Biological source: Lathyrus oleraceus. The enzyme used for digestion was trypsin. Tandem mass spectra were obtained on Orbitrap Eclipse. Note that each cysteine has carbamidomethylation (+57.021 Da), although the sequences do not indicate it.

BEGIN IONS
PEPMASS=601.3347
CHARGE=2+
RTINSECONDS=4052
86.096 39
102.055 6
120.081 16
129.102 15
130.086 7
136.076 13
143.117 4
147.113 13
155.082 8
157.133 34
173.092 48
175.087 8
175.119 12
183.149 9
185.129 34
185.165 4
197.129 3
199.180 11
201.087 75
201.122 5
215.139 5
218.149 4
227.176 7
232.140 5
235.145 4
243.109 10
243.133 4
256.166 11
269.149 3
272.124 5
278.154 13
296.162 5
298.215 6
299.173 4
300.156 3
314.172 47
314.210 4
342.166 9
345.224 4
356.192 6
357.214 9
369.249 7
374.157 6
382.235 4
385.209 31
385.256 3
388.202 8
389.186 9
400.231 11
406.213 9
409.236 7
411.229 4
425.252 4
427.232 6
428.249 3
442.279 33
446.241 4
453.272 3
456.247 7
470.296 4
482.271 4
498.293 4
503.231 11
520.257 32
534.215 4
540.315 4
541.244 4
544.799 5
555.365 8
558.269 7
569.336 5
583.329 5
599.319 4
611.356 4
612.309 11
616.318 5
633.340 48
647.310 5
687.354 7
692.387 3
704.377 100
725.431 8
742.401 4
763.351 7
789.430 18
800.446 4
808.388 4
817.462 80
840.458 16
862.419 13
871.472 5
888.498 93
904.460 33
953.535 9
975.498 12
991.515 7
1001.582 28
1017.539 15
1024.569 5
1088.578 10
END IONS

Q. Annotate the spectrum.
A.
* 147.113 = y1+
* 278.154 = y2+
* 406.213 = y3+
* 520.257 = y4+
* 633.340 = y5+
* 704.377 = y6+
* 817.462 = y7+
* 409.236 = y7++
* 888.498 = y8+
* 1001.582 = y9+
* 201.087 = b2+
* 314.172 = b3+
* 385.209 = b4+
* 498.293 = b5+
* 569.336 = b6+
* 129.102 = y1-H2O+
* 130.086 = y1-NH3+
* 388.202 = y3-H2O+
* 389.186 = y3-NH3+
* 503.231 = y4-NH3+
* 616.318 = y5-NH3+
* 687.354 = y6-NH3+
* 871.472 = y8-NH3+
* 296.162 = b3-H2O+
* 173.092 = a2+
* 357.214 = a4+
* 470.296 = a5+
* 157.133 = int(IA-CO)
* 185.129 = int(IA)
* 215.139 = int(EI-CO)
* 243.109 = int(NQ)
* 243.133 = int(EI)
* 256.166 = int(ALA)
* 298.215 = int(IAL)
* 299.173 = int(ALN)
* 356.192 = int(LNQ)
* 369.249 = int(IALA)
* 427.232 = int(ALNQ)
* 86.096 = immonium L/I
* 102.055 = immonium E

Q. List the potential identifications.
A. AEIALALNQMK (99%)